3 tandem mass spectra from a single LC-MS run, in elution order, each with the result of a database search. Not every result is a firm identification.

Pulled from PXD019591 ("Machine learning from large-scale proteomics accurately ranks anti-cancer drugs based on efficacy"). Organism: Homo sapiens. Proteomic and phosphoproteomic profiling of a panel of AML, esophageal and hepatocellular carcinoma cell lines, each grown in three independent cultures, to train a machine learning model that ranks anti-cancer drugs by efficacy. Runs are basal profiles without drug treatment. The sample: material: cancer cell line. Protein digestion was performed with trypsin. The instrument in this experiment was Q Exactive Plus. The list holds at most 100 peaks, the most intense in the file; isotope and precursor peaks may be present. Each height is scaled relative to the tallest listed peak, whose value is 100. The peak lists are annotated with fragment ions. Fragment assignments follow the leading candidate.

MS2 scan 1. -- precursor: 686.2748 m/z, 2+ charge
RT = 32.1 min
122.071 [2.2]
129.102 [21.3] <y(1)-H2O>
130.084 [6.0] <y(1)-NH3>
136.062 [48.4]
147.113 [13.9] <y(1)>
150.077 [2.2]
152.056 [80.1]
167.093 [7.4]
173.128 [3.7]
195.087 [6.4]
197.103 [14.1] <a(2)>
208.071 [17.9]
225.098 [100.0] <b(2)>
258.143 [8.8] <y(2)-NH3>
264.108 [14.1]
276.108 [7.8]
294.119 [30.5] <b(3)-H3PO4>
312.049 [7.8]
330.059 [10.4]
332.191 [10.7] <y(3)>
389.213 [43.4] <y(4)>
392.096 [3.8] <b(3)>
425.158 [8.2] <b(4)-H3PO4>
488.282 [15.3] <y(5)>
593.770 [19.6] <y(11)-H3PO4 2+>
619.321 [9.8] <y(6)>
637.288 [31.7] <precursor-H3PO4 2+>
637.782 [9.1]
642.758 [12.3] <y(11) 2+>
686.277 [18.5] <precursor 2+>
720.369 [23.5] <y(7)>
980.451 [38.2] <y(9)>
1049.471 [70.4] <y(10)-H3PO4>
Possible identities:
- SHS(ph)METMVGGQK (prob. 0.99)
From protein: Rap1 GTPase-activating protein 2 (RAP1GAP2, Q684P5)
Position in protein: 505-516
Species: Homo sapiens

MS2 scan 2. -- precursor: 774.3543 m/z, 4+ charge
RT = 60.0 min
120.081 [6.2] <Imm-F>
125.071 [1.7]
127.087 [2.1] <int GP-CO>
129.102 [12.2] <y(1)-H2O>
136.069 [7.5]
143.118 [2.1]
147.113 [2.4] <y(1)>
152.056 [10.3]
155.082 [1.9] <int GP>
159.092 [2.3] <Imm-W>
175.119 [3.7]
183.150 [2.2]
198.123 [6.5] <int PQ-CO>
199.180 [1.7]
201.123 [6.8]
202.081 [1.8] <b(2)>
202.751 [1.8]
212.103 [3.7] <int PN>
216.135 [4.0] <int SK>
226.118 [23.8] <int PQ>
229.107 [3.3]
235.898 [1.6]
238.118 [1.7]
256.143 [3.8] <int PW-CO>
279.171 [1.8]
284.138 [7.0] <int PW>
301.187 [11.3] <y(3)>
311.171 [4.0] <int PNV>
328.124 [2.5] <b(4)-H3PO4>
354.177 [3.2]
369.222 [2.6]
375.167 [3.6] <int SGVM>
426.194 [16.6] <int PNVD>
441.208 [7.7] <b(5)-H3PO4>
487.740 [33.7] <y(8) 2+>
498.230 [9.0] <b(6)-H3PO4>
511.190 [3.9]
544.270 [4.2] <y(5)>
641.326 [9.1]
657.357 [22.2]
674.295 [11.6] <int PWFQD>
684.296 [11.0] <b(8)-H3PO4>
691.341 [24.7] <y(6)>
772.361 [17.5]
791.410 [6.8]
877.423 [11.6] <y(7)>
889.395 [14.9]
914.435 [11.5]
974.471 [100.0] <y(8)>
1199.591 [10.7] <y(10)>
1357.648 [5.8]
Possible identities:
- SNS(ph)GLGGEVSGVMSKPNVDPQPWFQDGPK (prob. 0.70)
- S(ph)NSGLGGEVSGVMSKPNVDPQPWFQDGPK (prob. 0.10)
Too few site-determining ions to place the modification firmly.
From protein: LIM domain-containing protein 1 (LIMD1, Q9UGP4)
Position in protein: 314-342
Species: Homo sapiens

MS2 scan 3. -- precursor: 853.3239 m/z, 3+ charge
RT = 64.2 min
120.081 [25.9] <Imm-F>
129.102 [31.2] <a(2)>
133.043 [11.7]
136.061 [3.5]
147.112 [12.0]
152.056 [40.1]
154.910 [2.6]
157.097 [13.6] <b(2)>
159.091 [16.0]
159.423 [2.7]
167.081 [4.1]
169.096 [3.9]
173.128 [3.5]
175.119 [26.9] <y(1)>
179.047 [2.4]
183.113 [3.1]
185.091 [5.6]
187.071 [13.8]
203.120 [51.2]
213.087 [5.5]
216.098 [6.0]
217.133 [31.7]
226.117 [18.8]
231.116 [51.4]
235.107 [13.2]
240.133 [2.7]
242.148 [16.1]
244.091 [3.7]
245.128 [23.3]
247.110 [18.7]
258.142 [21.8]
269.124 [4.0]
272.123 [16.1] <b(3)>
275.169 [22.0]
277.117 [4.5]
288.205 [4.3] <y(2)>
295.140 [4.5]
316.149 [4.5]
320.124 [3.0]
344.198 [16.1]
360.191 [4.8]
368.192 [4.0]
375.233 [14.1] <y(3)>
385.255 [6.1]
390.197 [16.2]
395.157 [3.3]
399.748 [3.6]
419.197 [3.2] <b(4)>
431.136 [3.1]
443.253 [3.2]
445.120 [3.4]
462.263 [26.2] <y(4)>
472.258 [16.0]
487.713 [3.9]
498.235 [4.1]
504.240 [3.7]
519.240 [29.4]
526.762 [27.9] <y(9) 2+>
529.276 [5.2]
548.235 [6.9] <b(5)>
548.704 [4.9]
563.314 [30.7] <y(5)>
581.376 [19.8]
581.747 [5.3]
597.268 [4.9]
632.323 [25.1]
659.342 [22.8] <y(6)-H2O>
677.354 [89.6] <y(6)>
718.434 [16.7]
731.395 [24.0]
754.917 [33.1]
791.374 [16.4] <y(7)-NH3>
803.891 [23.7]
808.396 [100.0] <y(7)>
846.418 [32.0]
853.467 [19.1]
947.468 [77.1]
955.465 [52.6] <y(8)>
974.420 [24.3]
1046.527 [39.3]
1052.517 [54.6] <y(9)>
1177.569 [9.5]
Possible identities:
- GVDFES(ph)SEDDDDDPFMNTSSLR (prob. 0.55)
- GVDFESS(ph)EDDDDDPFMNTSSLR (prob. 0.45)
Too few site-determining ions to place the modification firmly.
From protein: Double-strand break repair protein MRE11 (MRE11, P49959)
Position in protein: 683-704
Species: Homo sapiens